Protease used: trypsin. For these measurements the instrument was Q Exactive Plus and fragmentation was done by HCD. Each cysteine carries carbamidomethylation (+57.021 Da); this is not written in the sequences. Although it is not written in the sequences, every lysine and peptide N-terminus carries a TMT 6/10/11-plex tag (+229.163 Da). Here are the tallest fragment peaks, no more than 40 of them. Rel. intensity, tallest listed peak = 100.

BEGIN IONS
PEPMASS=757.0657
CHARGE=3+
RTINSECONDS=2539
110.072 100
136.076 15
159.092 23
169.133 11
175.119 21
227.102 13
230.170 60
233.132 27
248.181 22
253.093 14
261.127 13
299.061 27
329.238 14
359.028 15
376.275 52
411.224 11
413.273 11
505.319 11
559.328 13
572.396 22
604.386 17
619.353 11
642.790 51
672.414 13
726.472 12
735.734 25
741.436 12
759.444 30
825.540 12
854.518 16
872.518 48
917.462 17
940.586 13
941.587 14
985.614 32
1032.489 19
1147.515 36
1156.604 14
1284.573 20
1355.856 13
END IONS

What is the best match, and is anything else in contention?
  TEVISLIHDDGNCLGAVAR - very high

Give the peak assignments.
175.119 -> y1 +R, 917.462 -> y9, 1032.489 -> y10 +D, 1147.515 -> y11 +D, 1284.573 -> y12 +H, 642.790 -> y12^2+, 559.328 -> b3 +TEV, 672.414 -> b4 +I, 759.444 -> b5 +S, 985.614 -> b7 +LI, 619.353 -> b9^2+ +HD, 741.436 -> b5-H2O, 854.518 -> b6-H2O, 253.093 -> internal-HD, 413.273 -> internal-VISL, 110.072 -> imm. H, 230.170 -> tag ion

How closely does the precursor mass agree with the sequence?
Taking 757.0651 as the calculated m/z, the error equals +0.8 ppm.

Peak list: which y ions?
y1, y9, y10, y11 and y12.

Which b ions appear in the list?
b3, b4, b5, b7 and b9.

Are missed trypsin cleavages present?
No missed sites.